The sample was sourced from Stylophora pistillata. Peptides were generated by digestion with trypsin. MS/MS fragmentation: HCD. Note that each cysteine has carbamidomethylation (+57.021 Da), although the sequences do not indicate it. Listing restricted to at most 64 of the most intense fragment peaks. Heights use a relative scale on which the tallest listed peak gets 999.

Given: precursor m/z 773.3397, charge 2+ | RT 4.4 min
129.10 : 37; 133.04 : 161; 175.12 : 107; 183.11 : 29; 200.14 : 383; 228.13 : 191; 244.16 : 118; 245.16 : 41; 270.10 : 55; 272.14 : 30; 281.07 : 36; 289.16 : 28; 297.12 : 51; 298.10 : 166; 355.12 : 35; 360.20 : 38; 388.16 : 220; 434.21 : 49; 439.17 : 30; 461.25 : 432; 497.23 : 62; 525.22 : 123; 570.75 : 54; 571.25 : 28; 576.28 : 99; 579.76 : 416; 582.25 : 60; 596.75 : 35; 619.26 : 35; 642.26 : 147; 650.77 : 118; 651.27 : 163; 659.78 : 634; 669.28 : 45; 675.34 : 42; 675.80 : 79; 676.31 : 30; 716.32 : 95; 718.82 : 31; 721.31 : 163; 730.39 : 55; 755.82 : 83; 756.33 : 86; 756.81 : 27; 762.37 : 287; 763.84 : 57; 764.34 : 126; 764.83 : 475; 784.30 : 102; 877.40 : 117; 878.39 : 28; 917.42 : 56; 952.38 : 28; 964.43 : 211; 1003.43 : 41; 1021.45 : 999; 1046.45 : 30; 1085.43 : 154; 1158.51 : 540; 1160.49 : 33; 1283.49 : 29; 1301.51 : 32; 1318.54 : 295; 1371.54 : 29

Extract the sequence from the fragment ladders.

The 2+ precursor ion, m/z 773.3397, has neutral mass 1544.665 Da.

We read the y series from the C-terminus, starting from water plus a proton (19.018):
y1 175.12: +156.10 = R
y2 289.16: +114.04 = N
y3 360.20: +71.04 = A
y4 461.25: +101.05 = T
y5 576.28: +115.03 = D
y6 675.34: +99.06 = V
y7 762.37: +87.03 = S
y8 877.40: +115.03 = D
y9 964.43: +87.03 = S
y10 1021.45: +57.02 = G
y11 1158.51: +137.06 = H
y12 1318.54: +160.03 = C(+57.02)
Between the last y ion and the whole peptide (MH+): 227.13 = a gap consistent with A + R, or L/I + N, or Q + V

b series, N-terminal end first, starting from the mass of a proton (1.007):
b2 228.13: +227.12 = a gap consistent with A + R, or L/I + N, or Q + V
b3 388.16: +160.03 = C(+57.02)
b4 525.22: +137.06 = H
b5 582.25: +57.03 = G
b6 669.28: +87.03 = S
b7 784.30: +115.02 = D
b? 1085.43: +301.13 = a gap, not read here

Partial sequence: [227.12]CHGSDSVDTANR.

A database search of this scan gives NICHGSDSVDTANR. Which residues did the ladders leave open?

NI weighs 227.127, for the gap of 227.12.
Total: 1544.664 Da calculated, 1544.665 Da from the precursor.

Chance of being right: 99%
Identified fragments: {"175.12": "y1", "289.16": "y2", "360.20": "y3", "461.25": "y4", "576.28": "y5", "675.34": "y6", "762.37": "y7", "877.40": "y8", "964.43": "y9", "1021.45": "y10", "1158.51": "y11", "579.76": "y11²⁺", "1318.54": "y12", "659.78": "y12²⁺", "716.32": "y13²⁺", "228.13": "b2", "388.16": "b3", "525.22": "b4", "582.25": "b5", "669.28": "b6", "784.30": "b7", "1085.43": "b10", "272.14": "y2-NH3", "570.75": "y11-H2O²⁺", "571.25": "y11-NH3²⁺", "1301.51": "y12-NH3", "650.77": "y12-H2O²⁺", "651.27": "b6-H2O", "952.38": "b9-H2O", "200.14": "a2", "497.23": "a4", "764.34": "precursor-H2O²⁺", "764.83": "precursor-NH3²⁺", "270.10": "internal-CH-CO", "298.10": "internal-CH", "355.12": "internal-CHG", "133.04": "immonium C(cam)"}